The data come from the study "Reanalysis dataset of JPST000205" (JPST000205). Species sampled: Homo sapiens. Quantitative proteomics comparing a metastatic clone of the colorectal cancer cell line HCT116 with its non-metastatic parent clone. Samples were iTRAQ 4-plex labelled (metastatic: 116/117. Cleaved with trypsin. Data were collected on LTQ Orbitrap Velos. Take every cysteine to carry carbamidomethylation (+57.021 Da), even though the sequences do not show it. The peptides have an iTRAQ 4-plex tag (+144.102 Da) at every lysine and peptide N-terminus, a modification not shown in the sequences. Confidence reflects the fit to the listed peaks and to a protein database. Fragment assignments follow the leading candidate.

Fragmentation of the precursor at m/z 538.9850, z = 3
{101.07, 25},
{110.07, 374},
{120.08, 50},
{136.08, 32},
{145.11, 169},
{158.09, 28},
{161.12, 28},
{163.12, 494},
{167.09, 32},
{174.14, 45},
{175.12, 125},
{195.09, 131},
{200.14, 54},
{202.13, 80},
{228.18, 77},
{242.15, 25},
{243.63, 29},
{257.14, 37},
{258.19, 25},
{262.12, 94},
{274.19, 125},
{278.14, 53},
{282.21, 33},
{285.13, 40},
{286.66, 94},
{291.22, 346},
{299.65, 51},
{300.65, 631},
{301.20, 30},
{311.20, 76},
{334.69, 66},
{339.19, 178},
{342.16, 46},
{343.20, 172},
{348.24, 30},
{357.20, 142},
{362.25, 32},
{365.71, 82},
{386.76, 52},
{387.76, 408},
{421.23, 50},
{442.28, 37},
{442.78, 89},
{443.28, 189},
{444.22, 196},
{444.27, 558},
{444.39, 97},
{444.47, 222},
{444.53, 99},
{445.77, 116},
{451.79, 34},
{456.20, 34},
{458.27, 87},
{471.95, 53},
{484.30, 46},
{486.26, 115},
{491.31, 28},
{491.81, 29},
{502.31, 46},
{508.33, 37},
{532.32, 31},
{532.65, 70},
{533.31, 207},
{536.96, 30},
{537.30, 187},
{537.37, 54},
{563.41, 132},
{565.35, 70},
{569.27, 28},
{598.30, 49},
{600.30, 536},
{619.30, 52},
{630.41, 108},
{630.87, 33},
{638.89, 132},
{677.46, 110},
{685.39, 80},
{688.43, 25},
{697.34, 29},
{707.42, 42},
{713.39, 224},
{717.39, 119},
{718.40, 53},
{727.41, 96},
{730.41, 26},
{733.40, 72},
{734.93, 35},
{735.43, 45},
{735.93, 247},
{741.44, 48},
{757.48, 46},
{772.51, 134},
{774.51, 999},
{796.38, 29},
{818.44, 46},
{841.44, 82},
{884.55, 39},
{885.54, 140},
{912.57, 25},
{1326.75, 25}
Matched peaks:
101.07 → Imm-Q
110.07 → Imm-H
120.08 → Imm-F
145.11 → intact tag
174.14 → a1
202.13 → b1
242.15 → int(IQ)
243.63 → b3++
257.14 → int(HF-CO)
262.12 → int(FN)
274.19 → y1-NH3
282.21 → y2++
285.13 → int(HF)
291.22 → y1
300.65 → b4++
311.20 → a2
339.19 → b2
357.20 → b5++
387.76 → y4++
421.23 → b6++
443.28 → y5-NH3++
458.27 → a3
471.95 → y9+++
484.30 → int(PNK)
486.26 → b3
508.33 → y6++
533.31 → precursor-NH3+++
563.41 → y2
565.35 → y7++
600.30 → b4
638.89 → y8++
677.46 → y3
685.39 → a5
707.42 → y9++
713.39 → b5
757.48 → y4-NH3
774.51 → y4
841.44 → b6
885.54 → y5-NH3
Matches: {"GHFNIQPNKK": "99%"}
Molecular formula: C65[13C]9H119N20[15N]3O17
Calculated mass: 1613.9367 Da
Share of listed intensity explained: 55%
Backbone bonds with an ion: 9 of 9
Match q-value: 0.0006
Organism: Homo sapiens
Measured neutral mass: 1613.933 Da